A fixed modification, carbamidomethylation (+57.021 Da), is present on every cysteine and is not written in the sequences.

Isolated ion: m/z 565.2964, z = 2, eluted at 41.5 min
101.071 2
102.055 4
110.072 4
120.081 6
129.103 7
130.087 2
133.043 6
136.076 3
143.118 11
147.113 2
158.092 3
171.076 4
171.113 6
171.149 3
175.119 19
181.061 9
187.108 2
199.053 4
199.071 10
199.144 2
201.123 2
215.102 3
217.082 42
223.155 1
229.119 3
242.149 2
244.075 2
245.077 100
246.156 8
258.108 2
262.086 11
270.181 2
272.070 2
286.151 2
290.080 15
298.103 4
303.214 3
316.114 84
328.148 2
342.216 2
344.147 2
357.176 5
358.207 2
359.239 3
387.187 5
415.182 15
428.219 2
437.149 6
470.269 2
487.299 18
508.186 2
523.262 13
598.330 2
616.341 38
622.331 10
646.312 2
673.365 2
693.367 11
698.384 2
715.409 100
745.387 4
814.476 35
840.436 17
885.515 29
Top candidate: DEAVVEQIAR
ID confidence: very strong, 99%
Modifications: none
Error: +0.7 ppm
Explained intensity: 76%
Bonds covered: 8 of 9
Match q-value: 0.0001
Neutral mass: 1128.578 Da
Stretches of unproven order: D1-E2
Fragment annotation:
101.071 2 Q immonium
102.055 4 E immonium
110.072 4 ?
120.081 6 ?
129.103 7 ?
130.087 2 ?
133.043 6 ?
136.076 3 ?
143.118 11 int AV-CO
147.113 2 ?
158.092 3 y1-NH3
171.076 4 ?
171.113 6 int AV
171.149 3 int VV-CO
175.119 19 y1
181.061 9 ?
187.108 2 ?
199.053 4 ?
199.071 10 ?
199.144 2 int VV
201.123 2 int VE-CO
215.102 3 ?
217.082 42 a2
223.155 1 ?
229.119 3 int VE
242.149 2 int QI
244.075 2 ?
245.077 100 b2
246.156 8 y2
258.108 2 int EQ
262.086 11 ?
270.181 2 int AVV
272.070 2 ?
286.151 2 ?
290.080 15 ?
298.103 4 b3-H2O
303.214 3 ?
316.114 84 b3
328.148 2 ?
342.216 2 y3-NH3
344.147 2 ?
357.176 5 int VEQ
358.207 2 y6++
359.239 3 y3
387.187 5 a4
415.182 15 b4
428.219 2 ?
437.149 6 ?
470.269 2 y4-NH3
487.299 18 y4
508.186 2 ?
523.262 13 ?
598.330 2 y5-H2O
616.341 38 y5
622.331 10 ?
646.312 2 ?
673.365 2 ?
693.367 11 ?
698.384 2 y6-NH3
715.409 100 y6
745.387 4 ?
814.476 35 y7
840.436 17 ?
885.515 29 y8

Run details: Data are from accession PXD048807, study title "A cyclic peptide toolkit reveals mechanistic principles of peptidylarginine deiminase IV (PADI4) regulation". The specimen is from Mus musculus. Recorded for this sample: strain: E14 mouse embryonic stem cells; material: cell lysate; genotype: stable expression of human PADI4; extract: cyclic peptide pull-down. Protease used: trypsin. The instrument was Q Exactive, and the fragmentation method was HCD.